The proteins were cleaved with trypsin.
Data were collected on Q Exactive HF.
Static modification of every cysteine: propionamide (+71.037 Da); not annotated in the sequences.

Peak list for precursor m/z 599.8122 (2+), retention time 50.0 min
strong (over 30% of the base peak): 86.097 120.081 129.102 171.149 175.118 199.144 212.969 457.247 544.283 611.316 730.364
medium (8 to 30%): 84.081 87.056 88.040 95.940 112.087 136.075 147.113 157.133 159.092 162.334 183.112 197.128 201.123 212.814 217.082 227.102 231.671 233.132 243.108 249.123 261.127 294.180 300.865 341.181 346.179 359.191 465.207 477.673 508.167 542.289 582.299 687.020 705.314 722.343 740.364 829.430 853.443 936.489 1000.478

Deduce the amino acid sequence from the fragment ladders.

Neutral precursor mass: 1197.610 Da, from m/z 599.8122 at charge 2+.

y series | from C-terminus | start H2O + H+ (19.018):
y1 147.113: +128.095 = K
y2 294.180: +147.067 = F
y3 457.247: +163.067 = Y
y5 611.316: +154.069 = a gap (could be G + P, in either order)
y6 740.364: +129.048 = E
y7 853.443: +113.079 = L/I
y8 1000.478: +147.035 = M(+15.99)
End of the y ladder to MH+: 198.14 = tentatively V + V

Reading from the N-terminal end, the b series starts at a proton (1.007):
b2 199.144: +198.137 = tentatively V + V
b3 346.179: +147.035 = M(+15.99)

What the steps support is [198.137 Da]M[+15.9949]LE[154.069 Da]YFK; they leave the rest open. Mass does not tell L from I, so L stands for either.

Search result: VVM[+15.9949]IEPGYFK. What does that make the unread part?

VV weighs 198.137, for the gap of 198.137.
PG weighs 154.074, for the gap of 154.069.
The peptide's calculated mass is 1197.610 Da.

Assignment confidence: very strong
Fragment assignments:
147.113  y1
294.180  y2
457.247  y3
611.316  y5
740.364  y6
853.443  y7
1000.478  y8
199.144  b2
346.179  b3
129.102  y1-H2O
722.343  y6-H2O
171.149  a2
227.102  internal EP
233.132  internal M[+15.9949]I-CO
261.127  internal M[+15.9949]I
84.081  immonium K-NH3
86.097  immonium L/I
120.081  immonium F
136.075  immonium Y